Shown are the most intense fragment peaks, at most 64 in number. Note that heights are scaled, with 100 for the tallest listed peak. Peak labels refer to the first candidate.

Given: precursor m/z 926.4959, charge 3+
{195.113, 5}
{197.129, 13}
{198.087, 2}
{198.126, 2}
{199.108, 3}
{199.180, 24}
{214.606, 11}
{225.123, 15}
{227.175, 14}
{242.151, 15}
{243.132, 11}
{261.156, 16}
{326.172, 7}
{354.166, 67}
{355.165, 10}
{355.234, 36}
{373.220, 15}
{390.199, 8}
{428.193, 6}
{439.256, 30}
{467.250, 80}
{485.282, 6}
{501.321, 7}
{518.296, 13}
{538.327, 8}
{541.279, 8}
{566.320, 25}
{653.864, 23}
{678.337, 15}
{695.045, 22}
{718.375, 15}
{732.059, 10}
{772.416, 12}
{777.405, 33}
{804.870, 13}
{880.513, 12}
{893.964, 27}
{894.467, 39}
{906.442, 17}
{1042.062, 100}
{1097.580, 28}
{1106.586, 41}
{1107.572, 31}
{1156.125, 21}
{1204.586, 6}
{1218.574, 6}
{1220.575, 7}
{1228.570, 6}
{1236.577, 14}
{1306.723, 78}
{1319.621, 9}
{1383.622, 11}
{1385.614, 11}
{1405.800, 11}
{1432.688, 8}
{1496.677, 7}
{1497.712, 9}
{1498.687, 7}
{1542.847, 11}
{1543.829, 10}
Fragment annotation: y3 = 373.220, y4 = 501.321, y7 = 880.513, y11 = 1306.723, y11++ = 653.864, y12 = 1405.800, y13 = 1542.847, y18++ = 1042.062, y19++ = 1106.586, y20++ = 1156.125, b2 = 225.123, b3 = 354.166, b4 = 467.250, b5 = 566.320, y19-H2O++ = 1097.580, b6-NH3 = 678.337, a2 = 197.129, a3 = 326.172, a4 = 439.256, a5 = 538.327, int PT = 199.108, int LE = 243.132, int PSGW = 428.193, int PSGWI = 541.279
First choice: [-17.0265]-QLELVEPSGWIHVPLTDNHKKPTR
Probability correct: 90%
Mods: cyclisation to pyroglutamate on the N-terminus | Molecular formula: C126H197N35O36 | Calculated mass: 2776.4660 Da | Backbone bonds with an ion: 11 of 23 | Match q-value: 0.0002 | Protein match: Anaphase-promoting complex subunit 10 (Anapc10, Q8K2H6) | Position in protein: 110-133

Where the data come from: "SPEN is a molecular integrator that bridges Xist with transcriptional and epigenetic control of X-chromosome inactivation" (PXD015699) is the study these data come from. Source species: Mus musculus. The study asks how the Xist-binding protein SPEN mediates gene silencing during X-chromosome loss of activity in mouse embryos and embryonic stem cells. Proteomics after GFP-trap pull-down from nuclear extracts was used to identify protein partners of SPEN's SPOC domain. The sample: material: nuclear extract; extract: GFP-trap immunoprecipitate. Protein cleavage by trypsin. Spectra were recorded on Q Exactive HF-X using HCD fragmentation.